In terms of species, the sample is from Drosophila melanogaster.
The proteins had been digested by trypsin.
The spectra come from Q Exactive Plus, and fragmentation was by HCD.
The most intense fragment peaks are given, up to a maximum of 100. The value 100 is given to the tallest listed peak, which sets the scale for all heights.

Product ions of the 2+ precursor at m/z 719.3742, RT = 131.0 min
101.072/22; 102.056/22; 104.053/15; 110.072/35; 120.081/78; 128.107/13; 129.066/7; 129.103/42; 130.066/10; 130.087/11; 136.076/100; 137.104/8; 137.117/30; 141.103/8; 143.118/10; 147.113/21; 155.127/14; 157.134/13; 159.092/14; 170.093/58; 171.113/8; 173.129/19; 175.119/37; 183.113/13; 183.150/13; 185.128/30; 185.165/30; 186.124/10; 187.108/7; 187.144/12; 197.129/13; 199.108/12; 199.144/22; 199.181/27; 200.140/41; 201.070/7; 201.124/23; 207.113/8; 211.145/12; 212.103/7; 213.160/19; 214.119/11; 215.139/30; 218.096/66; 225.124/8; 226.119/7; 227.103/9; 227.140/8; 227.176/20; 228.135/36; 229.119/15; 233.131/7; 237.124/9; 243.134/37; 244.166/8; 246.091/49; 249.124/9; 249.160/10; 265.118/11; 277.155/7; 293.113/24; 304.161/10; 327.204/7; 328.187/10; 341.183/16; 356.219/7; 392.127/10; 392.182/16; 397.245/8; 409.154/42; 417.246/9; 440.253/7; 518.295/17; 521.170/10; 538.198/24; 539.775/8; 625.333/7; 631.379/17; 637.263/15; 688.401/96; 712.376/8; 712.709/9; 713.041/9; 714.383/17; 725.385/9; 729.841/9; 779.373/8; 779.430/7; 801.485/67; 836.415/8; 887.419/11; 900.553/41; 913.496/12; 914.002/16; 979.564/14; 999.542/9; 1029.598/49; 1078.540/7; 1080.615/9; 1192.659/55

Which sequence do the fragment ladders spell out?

From precursor m/z 719.3742 and charge 2+, the neutral mass comes to 1436.734 Da.

y-ion series, C-terminus onward, starting at 19.018 (water plus a proton):
y1 175.119: +156.101 = R
y2 304.161: +129.042 = E
y3 417.246: +113.085 = L/I
y4 518.295: +101.049 = T
y5 631.379: +113.084 = L/I
y6 688.401: +57.022 = G
y7 801.485: +113.084 = L/I
y8 900.553: +99.068 = V
y9 1029.598: +129.045 = E
y10 1192.659: +163.061 = Y
Whole peptide (MH+) minus the last y ion: 245.08 = a gap that fits M + N (order open)

b series (read from the N-terminus; start 1.007, a proton):
b2 246.091: +245.084 = a gap that fits M + N (order open)
b3 409.154: +163.063 = Y
b4 538.198: +129.044 = E
b5 637.263: +99.065 = V

Reading, N- to C-terminus: (245.084 Da)YEVLGLTLER (unresolved stretches are given as masses). Leu and Ile weigh the same, so both are written L.

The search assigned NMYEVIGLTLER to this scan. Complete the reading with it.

- NM: calculated 245.083, observed 245.084
Peptide mass: 1436.733 Da (calculated).

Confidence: secure
Peak annotations: 136.076 = immonium Y; 688.401 = y6; 801.485 = y7; 218.096 = a2; 1192.659 = y10; 246.091 = b2; 1029.598 = y9; 409.154 = b3; 900.553 = y8; 175.119 = y1; 538.198 = b4; 102.056 = immonium E; 518.295 = y4; 631.379 = y5; 392.182 = int YEV; 104.053 = immonium M; 637.263 = b5; 304.161 = y2; 521.170 = b4-NH3; 392.127 = b3-NH3; 417.246 = y3